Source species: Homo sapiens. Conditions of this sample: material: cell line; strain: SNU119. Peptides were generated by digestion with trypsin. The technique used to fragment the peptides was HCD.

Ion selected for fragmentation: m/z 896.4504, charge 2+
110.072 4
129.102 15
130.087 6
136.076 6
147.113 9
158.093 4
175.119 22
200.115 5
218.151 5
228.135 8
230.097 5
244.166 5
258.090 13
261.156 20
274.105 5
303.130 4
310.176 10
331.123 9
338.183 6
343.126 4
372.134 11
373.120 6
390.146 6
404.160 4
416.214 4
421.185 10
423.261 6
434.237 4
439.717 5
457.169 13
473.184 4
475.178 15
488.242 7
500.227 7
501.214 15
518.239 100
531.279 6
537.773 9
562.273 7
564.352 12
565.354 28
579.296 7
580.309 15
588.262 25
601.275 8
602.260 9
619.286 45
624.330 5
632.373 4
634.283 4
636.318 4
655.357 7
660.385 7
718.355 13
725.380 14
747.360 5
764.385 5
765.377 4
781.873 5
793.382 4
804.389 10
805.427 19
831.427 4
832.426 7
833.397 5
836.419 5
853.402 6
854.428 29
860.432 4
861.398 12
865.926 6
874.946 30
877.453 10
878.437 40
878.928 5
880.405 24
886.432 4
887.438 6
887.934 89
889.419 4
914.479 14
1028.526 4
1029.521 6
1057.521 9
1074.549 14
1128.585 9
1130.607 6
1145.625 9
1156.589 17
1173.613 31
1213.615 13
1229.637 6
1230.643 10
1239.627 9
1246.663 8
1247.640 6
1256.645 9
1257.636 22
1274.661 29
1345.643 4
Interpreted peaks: 147.11 y1, 261.16 y2, 421.19 y3, 518.24 y4, 619.29 y5, 718.36 y6, 914.48 y8, 1028.53 y9, 1156.59 y10, 1213.62 y11, 200.12 b1, 579.30 b4, 636.32 b5, 764.39 b6, 878.44 b7, 439.72 b7++, 488.24 b8++, 1074.55 b9, 537.77 b9++, 1173.61 b10, 1274.66 b11, 129.10 y1-H2O, 130.09 y1-NH3, 404.16 y3-NH3, 500.23 y4-H2O, 501.21 y4-NH3, 601.28 y5-H2O, 602.26 y5-NH3, 562.27 b4-NH3, 747.36 b6-NH3, 861.40 b7-NH3, 1057.52 b9-NH3, 1256.65 b11-H2O, 1257.64 b11-NH3, 1145.63 a10, 1246.66 a11, 887.44 precursor-H2O++, 887.93 precursor-NH3++, 230.10 int(PC[+57.0215]-CO), 258.09 int(PC[+57.0215]), 372.13 int(PC[+57.0215]N), 473.18 int(TPC[+57.0215]N), 110.07 immonium H
Suggested sequence: [+43.0058]-RELHGQNPVVTPC[+57.0215]NK, probability 99%
Modifications: carbamylation on the N-terminus and carbamidomethylation on C13; Backbone bonds with an ion: 12 of 14; Protein match: Cleavage and polyadenylation specificity factor subunit 6 (CPSF6, Q16630); Position in protein: 147-161; Taxon: Homo sapiens